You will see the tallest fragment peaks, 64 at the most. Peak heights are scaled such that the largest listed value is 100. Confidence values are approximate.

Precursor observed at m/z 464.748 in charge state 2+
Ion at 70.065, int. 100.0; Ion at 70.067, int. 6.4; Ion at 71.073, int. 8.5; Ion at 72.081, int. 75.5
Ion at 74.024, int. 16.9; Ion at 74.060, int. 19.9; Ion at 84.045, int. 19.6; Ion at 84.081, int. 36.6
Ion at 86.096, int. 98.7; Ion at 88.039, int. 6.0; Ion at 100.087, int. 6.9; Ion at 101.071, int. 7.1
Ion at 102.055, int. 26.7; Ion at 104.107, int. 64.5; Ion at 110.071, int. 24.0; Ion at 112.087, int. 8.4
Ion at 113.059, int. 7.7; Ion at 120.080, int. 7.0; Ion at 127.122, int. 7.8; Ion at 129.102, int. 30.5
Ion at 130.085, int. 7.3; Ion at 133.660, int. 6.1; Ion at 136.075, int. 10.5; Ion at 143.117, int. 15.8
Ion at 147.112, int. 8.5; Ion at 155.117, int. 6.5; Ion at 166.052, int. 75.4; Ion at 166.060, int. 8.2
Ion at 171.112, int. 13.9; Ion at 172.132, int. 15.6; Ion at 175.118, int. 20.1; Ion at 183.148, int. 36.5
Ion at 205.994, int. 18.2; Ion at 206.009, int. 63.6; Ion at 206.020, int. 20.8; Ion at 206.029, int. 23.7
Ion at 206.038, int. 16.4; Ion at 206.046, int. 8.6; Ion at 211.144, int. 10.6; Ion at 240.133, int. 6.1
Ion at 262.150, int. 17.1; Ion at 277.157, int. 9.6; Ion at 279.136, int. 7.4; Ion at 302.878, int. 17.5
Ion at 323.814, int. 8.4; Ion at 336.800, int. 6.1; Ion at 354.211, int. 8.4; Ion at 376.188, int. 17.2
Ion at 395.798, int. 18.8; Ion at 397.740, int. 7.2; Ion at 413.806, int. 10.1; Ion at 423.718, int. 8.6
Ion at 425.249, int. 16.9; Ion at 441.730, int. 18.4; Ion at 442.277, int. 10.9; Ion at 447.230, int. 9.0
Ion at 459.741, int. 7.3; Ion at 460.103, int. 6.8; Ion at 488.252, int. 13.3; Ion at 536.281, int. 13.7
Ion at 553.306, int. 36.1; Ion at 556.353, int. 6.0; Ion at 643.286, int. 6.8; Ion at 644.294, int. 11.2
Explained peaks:
166.052,y1
279.136,y2
376.188,y3
155.117,b1
354.211,b3
425.249,b4
553.306,b5
277.157,b5²⁺
102.055,y1-CH4SO
536.281,b5-NH3
127.122,a1
70.065,imm. P
84.045,imm. Q-NH3
84.081,imm. K-NH3
86.096,imm. L/I
101.071,imm. Q
Candidate peptides: {"[+26.0157]-KAQAQPIM[+15.9949]": "70%"}

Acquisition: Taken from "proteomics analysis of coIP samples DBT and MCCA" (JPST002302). Biological source: Mus musculus. Proteolysis: trypsin. The peptide ions were fragmented by HCD; the mass spectrometer was Q Exactive.